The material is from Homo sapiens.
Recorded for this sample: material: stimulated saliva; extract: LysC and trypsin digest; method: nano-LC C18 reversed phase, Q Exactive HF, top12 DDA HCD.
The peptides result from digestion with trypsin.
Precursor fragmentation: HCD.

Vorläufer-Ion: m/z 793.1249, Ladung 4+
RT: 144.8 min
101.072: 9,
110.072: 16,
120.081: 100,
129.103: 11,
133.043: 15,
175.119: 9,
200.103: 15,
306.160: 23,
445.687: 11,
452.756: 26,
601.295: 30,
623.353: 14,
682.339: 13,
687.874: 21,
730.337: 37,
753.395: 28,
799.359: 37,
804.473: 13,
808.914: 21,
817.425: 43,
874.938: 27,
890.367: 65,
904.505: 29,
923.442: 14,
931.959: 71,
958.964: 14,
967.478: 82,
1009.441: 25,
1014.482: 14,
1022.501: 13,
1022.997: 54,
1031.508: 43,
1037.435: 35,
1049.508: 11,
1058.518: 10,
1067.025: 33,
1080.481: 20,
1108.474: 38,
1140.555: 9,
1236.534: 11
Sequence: SRELDEC[+57.0215]FAQANDQMEILDSLIREMR
Reliability: 99%
Next best: none close
Calculated mass: 3168.4638 Da
Mass error: +2.1 ppm
Matched intensity: 90%
Bonds covered: 15 of 25
Residues the ladder does not order: S1-D5, I17-D19, S20-E24
Fragment annotation:
- imm. Q, 101.072
- imm. F, 120.081
- imm. C(cam), 133.043
- y1, 175.119
- internal AQ, 200.103
- y2, 306.160
- b7 2+, 445.687
- y7 2+, 452.756
- b5, 601.295
- y10 2+, 623.353
- y11 2+, 687.874
- b6, 730.337
- y12 2+, 753.395
- y13-NH3 2+, 808.914
- y13 2+, 817.425
- y14 2+, 874.938
- b7, 890.367
- y7, 904.505
- y15-NH3 2+, 923.442
- y15 2+, 931.959
- y16-NH3 2+, 958.964
- y16 2+, 967.478
- a8, 1009.441
- y17-H2O 2+, 1022.501
- y17-NH3 2+, 1022.997
- y17 2+, 1031.508
- b8, 1037.435
- y18-NH3 2+, 1058.518
- y18 2+, 1067.025
- a9, 1080.481
- b9, 1108.474
- y19 2+, 1140.555
- b10, 1236.534